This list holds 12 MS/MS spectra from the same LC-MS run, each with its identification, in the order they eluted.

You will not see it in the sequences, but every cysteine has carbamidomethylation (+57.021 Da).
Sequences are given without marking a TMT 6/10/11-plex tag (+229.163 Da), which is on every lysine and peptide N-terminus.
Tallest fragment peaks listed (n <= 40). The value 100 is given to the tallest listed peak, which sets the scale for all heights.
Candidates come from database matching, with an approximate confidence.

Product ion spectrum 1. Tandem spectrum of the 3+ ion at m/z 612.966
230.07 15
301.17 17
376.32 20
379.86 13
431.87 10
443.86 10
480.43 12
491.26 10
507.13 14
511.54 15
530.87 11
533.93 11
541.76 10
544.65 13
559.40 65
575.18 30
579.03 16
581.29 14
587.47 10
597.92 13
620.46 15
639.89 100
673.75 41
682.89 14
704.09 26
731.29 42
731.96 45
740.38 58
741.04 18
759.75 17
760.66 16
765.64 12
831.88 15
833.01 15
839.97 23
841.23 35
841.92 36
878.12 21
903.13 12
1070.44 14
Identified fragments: 301.17 -> b1; 376.32 -> y1; 480.43 -> b6++; 491.26 -> y2; 544.65 -> b7++; 559.40 -> b3; 575.18 -> y7++; 620.46 -> y3; 639.89 -> y8++; 673.75 -> b9++; 731.29 -> b10++
What it could be:
1. AEEERDEEEDK (high)
Formula: C69[13C]8H123N17[15N]2O32

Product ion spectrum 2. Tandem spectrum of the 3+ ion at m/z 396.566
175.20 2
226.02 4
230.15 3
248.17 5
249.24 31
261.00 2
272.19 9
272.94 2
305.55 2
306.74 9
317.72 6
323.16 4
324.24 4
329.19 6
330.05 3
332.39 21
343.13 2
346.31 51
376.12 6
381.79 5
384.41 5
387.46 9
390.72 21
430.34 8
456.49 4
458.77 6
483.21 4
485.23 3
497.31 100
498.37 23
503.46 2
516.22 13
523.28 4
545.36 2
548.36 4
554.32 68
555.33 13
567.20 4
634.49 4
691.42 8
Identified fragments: 175.20 -> y1; 249.24 -> y4++; 272.19 -> y2; 317.72 -> y5++; 329.19 -> b1; 346.31 -> b5++; 381.79 -> y7++; 390.72 -> prec-H2O+++; 430.34 -> y8++; 458.77 -> b7++; 497.31 -> y4; 498.37 -> y4 isotope; 554.32 -> b4; 555.33 -> b4 isotope; 634.49 -> y5; 691.42 -> b5
What it could be:
1. VPGAHPQPR (high)
Formula: C50[13C]4H87N16[15N]O13

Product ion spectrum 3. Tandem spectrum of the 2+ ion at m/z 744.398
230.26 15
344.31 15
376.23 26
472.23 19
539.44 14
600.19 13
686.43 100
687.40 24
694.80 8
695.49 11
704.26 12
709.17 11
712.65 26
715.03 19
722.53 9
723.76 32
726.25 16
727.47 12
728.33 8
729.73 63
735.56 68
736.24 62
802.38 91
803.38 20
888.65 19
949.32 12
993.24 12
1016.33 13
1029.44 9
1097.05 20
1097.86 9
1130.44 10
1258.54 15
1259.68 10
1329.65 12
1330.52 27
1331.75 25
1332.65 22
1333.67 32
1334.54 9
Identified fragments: 344.31 -> b1; 376.23 -> y1; 472.23 -> b2; 539.44 -> y2; 600.19 -> b3; 686.43 -> y3; 735.56 -> prec-H2O++; 736.24 -> prec-NH3++; 802.38 -> b5; 803.38 -> b5 isotope; 888.65 -> y5; 949.32 -> b6; 1016.33 -> y6
What it could be:
1. NQQSDFYK (high)
Formula: C61[13C]8H104N14[15N]2O20

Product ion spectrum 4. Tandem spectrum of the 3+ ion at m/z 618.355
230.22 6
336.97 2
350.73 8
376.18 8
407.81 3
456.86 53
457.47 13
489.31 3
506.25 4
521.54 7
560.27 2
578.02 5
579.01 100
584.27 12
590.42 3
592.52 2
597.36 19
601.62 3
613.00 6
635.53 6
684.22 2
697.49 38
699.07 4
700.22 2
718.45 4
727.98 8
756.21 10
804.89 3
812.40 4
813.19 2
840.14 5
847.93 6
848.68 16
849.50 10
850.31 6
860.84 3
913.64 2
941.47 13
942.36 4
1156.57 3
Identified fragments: 350.73 -> b2++; 456.86 -> b4++; 521.54 -> b5++; 579.01 -> b6++; 584.27 -> y6; 635.53 -> b7++; 684.22 -> b8++; 697.49 -> y7; 718.45 -> b9-H2O++; 756.21 -> y12++; 812.40 -> y8; 840.14 -> b12++; 941.47 -> y9; 942.36 -> y9 isotope; 1156.57 -> b6
What it could be:
1. IKPDEDLPSPGAR (high)
Formula: C76[13C]8H139N19[15N]2O25

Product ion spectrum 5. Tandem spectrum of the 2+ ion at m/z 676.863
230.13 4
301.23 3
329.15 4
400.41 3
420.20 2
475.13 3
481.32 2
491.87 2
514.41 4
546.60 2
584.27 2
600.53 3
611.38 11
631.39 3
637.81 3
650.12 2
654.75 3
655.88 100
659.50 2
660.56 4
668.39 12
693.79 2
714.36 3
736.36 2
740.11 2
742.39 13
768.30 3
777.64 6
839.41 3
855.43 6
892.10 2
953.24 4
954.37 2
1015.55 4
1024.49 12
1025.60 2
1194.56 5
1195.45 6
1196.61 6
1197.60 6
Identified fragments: 301.23 -> a1; 329.15 -> b1; 400.41 -> b2; 514.41 -> b3; 611.38 -> y4; 714.36 -> a5; 742.39 -> b5; 839.41 -> y6; 855.43 -> b6; 1015.55 -> b7; 1024.49 -> y8; 1025.60 -> y8 isotope
What it could be:
1. VANVELCYR (high)
Formula: C56[13C]4H98N15[15N]O17S

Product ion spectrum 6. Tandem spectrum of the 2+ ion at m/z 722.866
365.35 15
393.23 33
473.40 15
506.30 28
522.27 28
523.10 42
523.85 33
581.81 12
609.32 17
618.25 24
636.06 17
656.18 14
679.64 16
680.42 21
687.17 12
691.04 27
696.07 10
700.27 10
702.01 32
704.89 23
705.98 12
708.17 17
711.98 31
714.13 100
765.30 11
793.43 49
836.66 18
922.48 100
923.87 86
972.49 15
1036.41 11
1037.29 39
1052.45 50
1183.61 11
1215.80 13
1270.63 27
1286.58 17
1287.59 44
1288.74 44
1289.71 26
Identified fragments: 365.35 -> a1; 393.23 -> b1; 506.30 -> y4-NH3; 522.27 -> b2; 523.10 -> y4; 609.32 -> b3; 680.42 -> b4; 714.13 -> prec-H2O++; 765.30 -> y6; 793.43 -> b5; 922.48 -> b6; 1036.41 -> b7; 1052.45 -> y9; 1183.61 -> b8; 1270.63 -> b9
What it could be:
1. YESALENFSR (high)
Formula: C61[13C]4H98N15[15N]O21

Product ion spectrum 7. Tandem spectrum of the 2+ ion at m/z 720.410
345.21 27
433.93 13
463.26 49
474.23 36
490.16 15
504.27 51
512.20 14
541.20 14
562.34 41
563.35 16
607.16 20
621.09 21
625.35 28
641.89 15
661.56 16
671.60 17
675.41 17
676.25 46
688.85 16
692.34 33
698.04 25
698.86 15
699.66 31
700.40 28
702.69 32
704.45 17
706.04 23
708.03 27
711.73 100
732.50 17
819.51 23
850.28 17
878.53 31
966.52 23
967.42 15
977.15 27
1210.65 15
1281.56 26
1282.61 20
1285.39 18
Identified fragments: 345.21 -> b1; 463.26 -> y2; 474.23 -> b2; 562.34 -> y3; 563.35 -> y3 isotope; 675.41 -> y4; 711.73 -> prec-H2O++; 732.50 -> y5; 819.51 -> y6; 878.53 -> b6; 966.52 -> y7; 967.42 -> y7 isotope
What it could be:
1. DEFSGIVSK (high)
Formula: C59[13C]8H108N12[15N]2O20

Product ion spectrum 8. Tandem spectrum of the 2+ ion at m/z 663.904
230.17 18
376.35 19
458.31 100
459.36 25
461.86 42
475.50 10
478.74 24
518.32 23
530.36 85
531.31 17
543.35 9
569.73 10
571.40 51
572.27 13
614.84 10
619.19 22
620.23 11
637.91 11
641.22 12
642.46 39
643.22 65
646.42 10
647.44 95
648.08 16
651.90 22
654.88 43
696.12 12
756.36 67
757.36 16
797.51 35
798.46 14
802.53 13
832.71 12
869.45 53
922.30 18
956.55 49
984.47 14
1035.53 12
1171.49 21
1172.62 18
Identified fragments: 376.35 -> y1; 458.31 -> b2; 459.36 -> b2 isotope; 530.36 -> y3; 531.31 -> y3 isotope; 543.35 -> a3; 571.40 -> b3; 572.27 -> b3 isotope; 654.88 -> prec-H2O++; 756.36 -> y5; 757.36 -> y5 isotope; 797.51 -> b5; 798.46 -> b5 isotope; 869.45 -> y6; 984.47 -> y7
What it could be:
1. LDLPEPGK (high)
Formula: C55[13C]8H105N11[15N]2O17

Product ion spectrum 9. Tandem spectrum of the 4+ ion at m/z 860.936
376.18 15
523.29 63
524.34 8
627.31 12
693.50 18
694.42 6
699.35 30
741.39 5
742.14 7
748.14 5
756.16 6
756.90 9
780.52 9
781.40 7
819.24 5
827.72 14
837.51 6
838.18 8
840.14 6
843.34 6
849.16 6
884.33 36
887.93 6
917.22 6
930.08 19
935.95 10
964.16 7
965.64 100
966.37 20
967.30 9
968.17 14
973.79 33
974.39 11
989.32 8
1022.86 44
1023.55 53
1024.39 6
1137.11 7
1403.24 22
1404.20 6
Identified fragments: 376.18 -> y1; 523.29 -> y2; 524.34 -> y2 isotope; 627.31 -> b8++; 693.50 -> y4; 694.42 -> y4 isotope; 741.39 -> b10++; 756.16 -> y11++; 780.52 -> y5; 827.72 -> b12++; 838.18 -> y12++; 884.33 -> b13++ or b4; 965.64 -> b14++; 1022.86 -> b15++; 1403.24 -> b22++
What it could be:
1. AKPEGALQNNDGLYDPDCDESGLFK (high)
Formula: C141[13C]12H237N34[15N]3O50S

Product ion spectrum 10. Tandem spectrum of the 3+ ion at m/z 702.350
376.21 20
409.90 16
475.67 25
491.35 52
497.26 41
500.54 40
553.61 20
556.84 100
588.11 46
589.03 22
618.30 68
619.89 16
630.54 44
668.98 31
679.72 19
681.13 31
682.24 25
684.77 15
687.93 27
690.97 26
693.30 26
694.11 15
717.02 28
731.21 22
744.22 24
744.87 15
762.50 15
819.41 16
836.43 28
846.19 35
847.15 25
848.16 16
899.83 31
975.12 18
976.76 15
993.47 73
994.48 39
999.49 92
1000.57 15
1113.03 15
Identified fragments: 497.26 -> y8++; 553.61 -> y9++; 556.84 -> b7++; 618.30 -> y5; 630.54 -> b8++; 687.93 -> b9++; 744.22 -> b10++; 819.41 -> b5-NH3; 836.43 -> b5; 993.47 -> y8; 994.48 -> y8 isotope; 999.49 -> b6; 1000.57 -> b6 isotope
What it could be:
1. EFENSYIFDINTIDR (fairly high)
Formula: C92[13C]4H142N21[15N]O31

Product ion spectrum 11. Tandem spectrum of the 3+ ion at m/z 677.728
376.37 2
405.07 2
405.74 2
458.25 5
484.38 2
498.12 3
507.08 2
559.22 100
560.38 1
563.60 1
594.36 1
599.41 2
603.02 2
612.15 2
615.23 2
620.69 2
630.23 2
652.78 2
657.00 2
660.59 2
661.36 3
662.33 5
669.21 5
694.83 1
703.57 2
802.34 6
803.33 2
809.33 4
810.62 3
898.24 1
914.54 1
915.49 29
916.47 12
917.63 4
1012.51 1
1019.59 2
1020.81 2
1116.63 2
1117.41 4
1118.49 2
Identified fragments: 559.22 -> b3 or y10++; 660.59 -> b10++; 802.34 -> b5; 803.33 -> b5 isotope; 809.33 -> y7; 915.49 -> b6; 916.47 -> b6 isotope; 1019.59 -> y9; 1116.63 -> y10
What it could be:
1. ETVENLPPLPLDPVLR (fairly high)
Formula: C90[13C]4H156N21[15N]O27

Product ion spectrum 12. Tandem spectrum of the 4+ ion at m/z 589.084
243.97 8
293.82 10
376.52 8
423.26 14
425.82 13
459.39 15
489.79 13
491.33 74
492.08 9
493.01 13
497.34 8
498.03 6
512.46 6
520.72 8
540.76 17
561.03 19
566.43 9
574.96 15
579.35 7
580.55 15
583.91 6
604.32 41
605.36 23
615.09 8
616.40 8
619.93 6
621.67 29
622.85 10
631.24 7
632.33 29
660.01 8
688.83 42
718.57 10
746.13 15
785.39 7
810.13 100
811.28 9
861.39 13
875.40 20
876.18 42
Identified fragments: 376.52 -> y1; 425.82 -> b5++; 489.79 -> y6++; 491.33 -> y2; 566.43 -> b8-H2O++; 604.32 -> y3; 631.24 -> y9++; 632.33 -> b9++; 688.83 -> b10++; 746.13 -> b11++; 810.13 -> b12++; 875.40 -> b13++
What it could be:
1. HLQIEIEGLIDQMIDK (high)
Formula: C99[13C]8H179N23[15N]2O31S

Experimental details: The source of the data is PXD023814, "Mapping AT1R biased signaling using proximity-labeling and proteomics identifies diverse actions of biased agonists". The sample is from Homo sapiens. Experimental condition: material: cells (streptavidin-enriched proximity-labeled proteins); genotype: doxycycline-inducible AT1R-APEX overexpression; extract: biotin-streptavidin enrichment; method: TMT multiplexed labeling, Orbitrap. The proteins were cleaved with trypsin. Fragmentation: CID. Fragments were measured at unit resolution, so match them within 0.5 m/z.